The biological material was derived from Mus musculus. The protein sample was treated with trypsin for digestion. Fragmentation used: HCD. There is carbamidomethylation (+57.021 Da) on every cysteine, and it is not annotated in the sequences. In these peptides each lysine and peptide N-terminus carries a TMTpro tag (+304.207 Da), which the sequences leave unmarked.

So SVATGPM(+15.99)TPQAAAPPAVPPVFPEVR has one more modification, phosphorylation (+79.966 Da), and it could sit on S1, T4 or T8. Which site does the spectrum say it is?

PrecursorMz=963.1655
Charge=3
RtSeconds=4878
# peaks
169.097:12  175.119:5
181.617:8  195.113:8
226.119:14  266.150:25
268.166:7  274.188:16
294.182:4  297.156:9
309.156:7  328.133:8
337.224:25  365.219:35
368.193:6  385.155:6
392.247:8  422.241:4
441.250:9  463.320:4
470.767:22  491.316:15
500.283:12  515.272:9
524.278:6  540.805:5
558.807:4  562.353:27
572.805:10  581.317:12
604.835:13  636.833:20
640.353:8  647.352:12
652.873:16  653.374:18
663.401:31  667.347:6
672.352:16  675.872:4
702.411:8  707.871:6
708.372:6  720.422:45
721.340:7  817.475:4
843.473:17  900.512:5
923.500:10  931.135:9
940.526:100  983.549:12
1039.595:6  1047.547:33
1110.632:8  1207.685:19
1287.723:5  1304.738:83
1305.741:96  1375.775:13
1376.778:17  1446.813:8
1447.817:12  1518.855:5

The site that agrees with b4 at 663.401, b5 at 720.422 and b6 at 817.475 is T8 and not T4. T8, not S1, is consistent with b3 at 562.353, b4 at 663.401 and b5 at 720.422. It is on T8, making the peptide SVATGPM(+15.99)T(+79.97)PQAAAPPAVPPVFPEVR.

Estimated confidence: almost certain
Peak annotations:
169.097 → AP internal
175.119 → y1
195.113 → PP internal
226.119 → PQ internal
266.150 → APP internal
268.166 → PAV internal
274.188 → y2
294.182 → VPP internal
297.156 → PQA internal
365.219 → PPAV internal
368.193 → PQAA internal
392.247 → b1
422.241 → y7^2
441.250 → PPVF internal
463.320 → a2
470.767 → y8^2
491.316 → b2
500.283 → y4
562.353 → b3
647.352 → y5
652.873 → y12^2
653.374 → y12^2 isotope
663.401 → b4
667.347 → PPVFPE internal
702.411 → b5-H2O
720.422 → b5
817.475 → b6
843.473 → y7
900.512 → b7-CH4SO
923.500 → y8-NH3
940.526 → y8
1039.595 → y9
1047.547 → b8-H3PO4
1110.632 → y10
1207.685 → y11
1287.723 → y12-NH3
1304.738 → y12
1305.741 → y12 isotope
1375.775 → y13
1376.778 → y13 isotope
1446.813 → y14
1447.817 → y14 isotope